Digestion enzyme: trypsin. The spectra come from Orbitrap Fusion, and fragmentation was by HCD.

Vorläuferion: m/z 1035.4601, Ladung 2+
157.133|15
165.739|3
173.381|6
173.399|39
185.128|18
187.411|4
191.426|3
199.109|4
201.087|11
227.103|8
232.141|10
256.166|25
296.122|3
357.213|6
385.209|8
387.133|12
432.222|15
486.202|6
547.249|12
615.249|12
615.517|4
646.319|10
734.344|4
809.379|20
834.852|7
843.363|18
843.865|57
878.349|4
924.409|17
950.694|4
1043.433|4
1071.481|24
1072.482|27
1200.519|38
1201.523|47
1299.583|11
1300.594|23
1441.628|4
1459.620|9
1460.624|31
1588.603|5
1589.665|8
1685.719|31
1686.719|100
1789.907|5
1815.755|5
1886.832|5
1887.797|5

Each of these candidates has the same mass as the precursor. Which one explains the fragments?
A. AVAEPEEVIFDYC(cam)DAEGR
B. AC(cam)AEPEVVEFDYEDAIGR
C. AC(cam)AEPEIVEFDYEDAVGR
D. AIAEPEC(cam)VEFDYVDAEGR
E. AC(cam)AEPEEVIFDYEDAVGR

Answer: D
b and y ion matches: 3 for A, 1 for B, 7 for C, 15 for D and 5 for E.

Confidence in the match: 99%
Peak identities: 157.133 is a2 | 185.128 is b2 | 232.141 is y2 | 256.166 is b3 | 357.213 is a4 | 385.209 is b4 | 387.133 is int PEC(cam) | 432.222 is y4 | 486.202 is int PEC(cam)V | 547.249 is y5 | 615.249 is int PEC(cam)VE | 646.319 is y6 | 809.379 is y7 | 834.852 is y14-NH3²⁺ | 843.363 is y14²⁺ | 924.409 is y8 | 1071.481 is y9 | 1072.482 is y9 M+1 | 1200.519 is y10 | 1201.523 is y10 M+1 | 1299.583 is y11 | 1459.620 is y12 | 1685.719 is y14